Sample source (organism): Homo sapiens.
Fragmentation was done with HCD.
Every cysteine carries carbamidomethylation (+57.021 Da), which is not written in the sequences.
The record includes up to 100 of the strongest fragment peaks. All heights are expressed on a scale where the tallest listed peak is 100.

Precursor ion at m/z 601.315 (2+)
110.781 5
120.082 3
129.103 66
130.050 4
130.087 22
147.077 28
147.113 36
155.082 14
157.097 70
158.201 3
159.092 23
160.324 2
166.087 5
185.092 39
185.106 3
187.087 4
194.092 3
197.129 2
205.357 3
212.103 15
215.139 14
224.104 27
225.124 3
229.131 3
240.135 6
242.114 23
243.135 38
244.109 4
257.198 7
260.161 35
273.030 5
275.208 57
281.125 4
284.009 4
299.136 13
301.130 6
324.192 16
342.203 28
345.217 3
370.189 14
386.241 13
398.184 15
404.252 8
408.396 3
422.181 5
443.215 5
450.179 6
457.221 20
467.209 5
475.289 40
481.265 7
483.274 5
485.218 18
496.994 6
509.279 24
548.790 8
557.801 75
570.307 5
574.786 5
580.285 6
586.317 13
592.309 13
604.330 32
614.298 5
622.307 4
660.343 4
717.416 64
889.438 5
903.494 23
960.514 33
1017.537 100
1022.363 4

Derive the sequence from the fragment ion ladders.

The uncharged mass of the precursor at m/z 601.315 (2+) is 1200.615 Da.

y series, reading in from the C-terminus, initial value water plus a proton (19.018):
y1 147.113: +128.095 = K
y2 275.208: +128.095 = K
y3 404.252: +129.044 = E
y4 475.289: +71.037 = A
y5 604.330: +129.041 = E
y6 717.416: +113.086 = L/I
y7 903.494: +186.078 = W
y8 960.514: +57.020 = G
y9 1017.537: +57.023 = G
What is left from the last y ion to MH+: 184.09 = a mass that would fit P + S

b ladder from the N-terminus, baseline proton = 1.007:
b2 185.092: +184.085 = a mass that would fit P + S
b3 242.114: +57.022 = G
b4 299.136: +57.022 = G
b5 485.218: +186.082 = W

What the steps support is {184.085}GGWLEAEKK; they leave the rest open. Leu and Ile weigh the same, so both are written L.

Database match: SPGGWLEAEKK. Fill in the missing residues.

184.085: SP, 184.085 by calculation
The whole peptide comes to 1200.614 Da, against 1200.615 measured.

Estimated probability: 99%
Assignments:
  1017.537 y9
  557.801 y10^2+
  157.097 a2
  129.103 y1-H2O
  717.416 y6
  275.208 y2
  475.289 y4
  185.092 b2
  243.135 int(LE)
  147.113 y1
  960.514 y8
  604.330 y5
  224.104 b3-H2O
  159.092 imm W
  903.494 y7
  242.114 b3
  130.087 y1-NH3
  457.221 a5
  485.218 b5
  212.103 int(PGG)
  398.184 int(PGGW)
  155.082 int(PG)
  215.139 int(LE-CO)
  386.241 y3-H2O
  592.309 p-H2O^2+
  586.317 y5-H2O
  299.136 b4
  548.790 y10-H2O^2+
  404.252 y3
  257.198 y2-H2O
  580.285 b6-H2O
  301.130 int(GGW)
  443.215 int(LEAE)
  467.209 b5-H2O
  281.125 b4-H2O
  244.109 int(GW)
  225.124 int(LE-H2O)